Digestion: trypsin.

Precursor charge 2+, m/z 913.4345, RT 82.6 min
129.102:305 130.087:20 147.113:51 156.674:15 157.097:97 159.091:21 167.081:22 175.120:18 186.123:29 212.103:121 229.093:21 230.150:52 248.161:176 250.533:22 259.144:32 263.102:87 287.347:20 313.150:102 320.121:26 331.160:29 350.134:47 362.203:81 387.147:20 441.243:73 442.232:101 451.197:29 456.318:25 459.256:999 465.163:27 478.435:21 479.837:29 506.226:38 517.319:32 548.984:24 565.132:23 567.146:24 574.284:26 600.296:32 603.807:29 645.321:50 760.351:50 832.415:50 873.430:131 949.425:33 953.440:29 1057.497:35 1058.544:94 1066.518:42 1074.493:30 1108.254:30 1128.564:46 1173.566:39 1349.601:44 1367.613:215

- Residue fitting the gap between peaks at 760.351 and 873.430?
  The step is 113.079; leucine or isoleucine (L/I) has residue mass 113.084 and matches it.

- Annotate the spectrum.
  129.102 a2; 130.087 y1-NH3; 147.113 y1; 157.097 b2; 186.123 int. GK; 212.103 int. PN; 230.150 y2-H2O; 248.161 y2; 263.102 int. FD; 313.150 int. PNT; 350.134 int. FDS; 362.203 y3; 441.243 y4-H2O; 442.232 y4-NH3; 459.256 y4; 465.163 int. DSFD; 506.226 b5; 574.284 y5; 645.321 y6; 760.351 y7; 873.430 y8; 953.440 b9; 1058.544 y10; 1066.518 b10; 1173.566 y11; 1349.601 b13-H2O; 1367.613 b13

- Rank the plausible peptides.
  GVFDSFDGKIDADPNTK (confidence 0.99)

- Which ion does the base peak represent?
  The ion observed at m/z 459.256 is y4. It represents the last 4 residues (PNTK), charge 1+.